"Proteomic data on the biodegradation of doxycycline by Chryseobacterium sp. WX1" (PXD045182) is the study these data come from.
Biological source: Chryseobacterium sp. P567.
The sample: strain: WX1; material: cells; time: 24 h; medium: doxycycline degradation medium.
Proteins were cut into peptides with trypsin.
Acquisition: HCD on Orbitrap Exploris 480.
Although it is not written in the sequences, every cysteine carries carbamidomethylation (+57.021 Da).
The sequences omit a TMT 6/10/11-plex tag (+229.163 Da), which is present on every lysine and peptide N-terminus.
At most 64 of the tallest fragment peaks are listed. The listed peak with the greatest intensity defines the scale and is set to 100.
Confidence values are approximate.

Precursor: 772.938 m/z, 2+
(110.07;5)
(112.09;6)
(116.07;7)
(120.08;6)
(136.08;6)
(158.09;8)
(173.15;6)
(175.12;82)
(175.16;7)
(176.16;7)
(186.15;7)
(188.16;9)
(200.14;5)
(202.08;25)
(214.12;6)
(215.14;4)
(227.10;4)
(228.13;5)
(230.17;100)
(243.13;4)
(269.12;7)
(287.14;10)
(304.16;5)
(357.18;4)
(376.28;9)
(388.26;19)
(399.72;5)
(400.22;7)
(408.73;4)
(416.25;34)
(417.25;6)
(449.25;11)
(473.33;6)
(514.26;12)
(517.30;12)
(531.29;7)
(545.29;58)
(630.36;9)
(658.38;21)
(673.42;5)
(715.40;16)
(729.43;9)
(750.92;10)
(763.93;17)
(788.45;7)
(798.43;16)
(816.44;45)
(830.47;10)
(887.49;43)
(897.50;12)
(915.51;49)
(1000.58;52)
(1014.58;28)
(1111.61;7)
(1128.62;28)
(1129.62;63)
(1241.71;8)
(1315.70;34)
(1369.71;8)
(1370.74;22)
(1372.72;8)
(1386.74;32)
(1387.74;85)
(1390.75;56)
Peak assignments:
m/z 175.12: y1 +R
m/z 304.16: y2 +E
m/z 417.25: y3 +L
m/z 531.29: y4 +N
m/z 630.36: y5 +V
m/z 729.43: y6 +V
m/z 830.47: y7 +T
m/z 887.49: y8 +G
m/z 1000.58: y9 +L
m/z 1129.62: y10 +E
m/z 416.25: b1 +W
m/z 545.29: b2 +E
m/z 658.38: b3 +L
m/z 715.40: b4 +G
m/z 816.44: b5 +T
m/z 915.51: b6 +V
m/z 1014.58: b7 +V
m/z 1128.62: b8 +N
m/z 1241.71: b9 +L
m/z 158.09: y1-NH3
m/z 287.14: y2-NH3
m/z 400.22: y3-NH3
m/z 514.26: y4-NH3
m/z 798.43: b5-H2O
m/z 897.50: b6-H2O
m/z 388.26: a1
m/z 517.30: a2
m/z 788.45: a5
m/z 763.93: parent-H2O^2
m/z 200.14: NL-CO internal
m/z 214.12: VN internal
m/z 215.14: EL-CO internal
m/z 228.13: NL internal
m/z 243.13: EL internal
m/z 357.18: NLE internal
m/z 112.09: R-NH3 immonium
m/z 230.17: cleaved tag
ID: WELGTVVNLER
Reliability: 0.99
Next best: nothing close
Mods: only the fixed ones
Molecular formula: C67[13C]4H114N17[15N]O20
Calculated monoisotopic mass: 1543.8561 Da
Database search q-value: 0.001
Protein match: Riboflavin synthase (EU348_01790, A0A411DHX6)
Location: 74-84
Precursor neutral mass: 1543.861 Da